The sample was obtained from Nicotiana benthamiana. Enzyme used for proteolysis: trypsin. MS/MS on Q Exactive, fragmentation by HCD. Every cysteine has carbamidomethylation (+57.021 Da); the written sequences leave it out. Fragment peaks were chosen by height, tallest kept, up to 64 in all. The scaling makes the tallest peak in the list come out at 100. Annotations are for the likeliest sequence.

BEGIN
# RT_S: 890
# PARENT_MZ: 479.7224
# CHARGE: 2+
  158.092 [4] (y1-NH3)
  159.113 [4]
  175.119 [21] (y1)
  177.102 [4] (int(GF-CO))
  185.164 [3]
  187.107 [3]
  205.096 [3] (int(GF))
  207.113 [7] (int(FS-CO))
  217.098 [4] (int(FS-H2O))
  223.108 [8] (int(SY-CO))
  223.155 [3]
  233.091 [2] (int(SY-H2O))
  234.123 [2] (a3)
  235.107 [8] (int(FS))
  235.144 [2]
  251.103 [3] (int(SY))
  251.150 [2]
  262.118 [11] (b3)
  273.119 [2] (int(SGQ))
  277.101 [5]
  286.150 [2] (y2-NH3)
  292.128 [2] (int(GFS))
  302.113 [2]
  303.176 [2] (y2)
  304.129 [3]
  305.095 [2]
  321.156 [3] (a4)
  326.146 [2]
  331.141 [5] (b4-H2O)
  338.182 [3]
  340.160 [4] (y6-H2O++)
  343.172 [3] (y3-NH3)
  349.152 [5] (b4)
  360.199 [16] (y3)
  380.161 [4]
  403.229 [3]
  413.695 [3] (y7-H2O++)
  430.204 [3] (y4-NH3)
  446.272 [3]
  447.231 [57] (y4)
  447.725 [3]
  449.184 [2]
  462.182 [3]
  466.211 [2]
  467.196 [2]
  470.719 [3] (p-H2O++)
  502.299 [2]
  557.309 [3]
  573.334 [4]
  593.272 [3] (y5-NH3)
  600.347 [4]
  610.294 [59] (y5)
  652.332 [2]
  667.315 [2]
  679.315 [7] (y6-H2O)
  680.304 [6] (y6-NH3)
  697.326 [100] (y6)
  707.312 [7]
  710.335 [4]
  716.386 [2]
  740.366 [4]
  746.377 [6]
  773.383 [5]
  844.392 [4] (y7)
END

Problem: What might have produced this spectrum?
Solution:
1) GGFSYSGQR (prob. 0.99)

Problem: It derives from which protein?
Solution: NADP-dependent glyceraldehyde-3-phosphate dehydrogenase (LOC104246220, A0A1U7Y831, Nicotiana sylvestris), residues 289 to 297 (other genes whose proteins hold it: 1).

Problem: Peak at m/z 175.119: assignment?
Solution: The ion observed at m/z 175.119 is y1. It represents the last residue (R), charge 1+.

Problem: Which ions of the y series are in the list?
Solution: y1, y2, y3, y4, y5, y6 and y7.